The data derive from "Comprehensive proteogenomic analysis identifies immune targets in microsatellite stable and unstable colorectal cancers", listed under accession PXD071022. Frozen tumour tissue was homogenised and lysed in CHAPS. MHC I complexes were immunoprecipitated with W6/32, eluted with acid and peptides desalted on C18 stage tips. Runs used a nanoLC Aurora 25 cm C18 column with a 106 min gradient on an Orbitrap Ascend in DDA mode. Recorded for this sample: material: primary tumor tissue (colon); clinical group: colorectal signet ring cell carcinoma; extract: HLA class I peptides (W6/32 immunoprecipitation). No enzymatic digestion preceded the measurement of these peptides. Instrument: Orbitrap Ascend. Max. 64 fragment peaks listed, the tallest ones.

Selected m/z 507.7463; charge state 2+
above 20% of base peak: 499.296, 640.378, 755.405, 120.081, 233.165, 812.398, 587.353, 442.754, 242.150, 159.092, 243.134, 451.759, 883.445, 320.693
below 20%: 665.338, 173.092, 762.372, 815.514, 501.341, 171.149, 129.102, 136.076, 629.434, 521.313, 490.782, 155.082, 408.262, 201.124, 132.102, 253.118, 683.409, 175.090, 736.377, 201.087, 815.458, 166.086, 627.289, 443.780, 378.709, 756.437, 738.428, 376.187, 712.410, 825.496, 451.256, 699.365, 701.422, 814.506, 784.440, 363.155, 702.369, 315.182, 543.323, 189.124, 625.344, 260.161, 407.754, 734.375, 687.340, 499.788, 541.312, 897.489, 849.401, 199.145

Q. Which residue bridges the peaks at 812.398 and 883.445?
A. Difference 71.047, in line with alanine (A) (residue mass 71.037).

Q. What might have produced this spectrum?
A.
* MAFNRAASF, confident

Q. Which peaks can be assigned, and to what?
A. 120.081 -> Imm-F | 166.086 -> y1 | 175.090 -> a2 | 253.118 -> y2 | 665.338 -> y6 | 734.375 -> a7 | 762.372 -> b7 | 812.398 -> y7 | 849.401 -> b8 | 883.445 -> y8
Probably mixed in: EAWKKIQL/2 at m/z 508.30, with 132.102 -> y1 | 201.087 -> b2 | 260.161 -> y2 | 501.341 -> y4 | 629.434 -> y5 | 756.437 -> b6 | 815.514 -> y6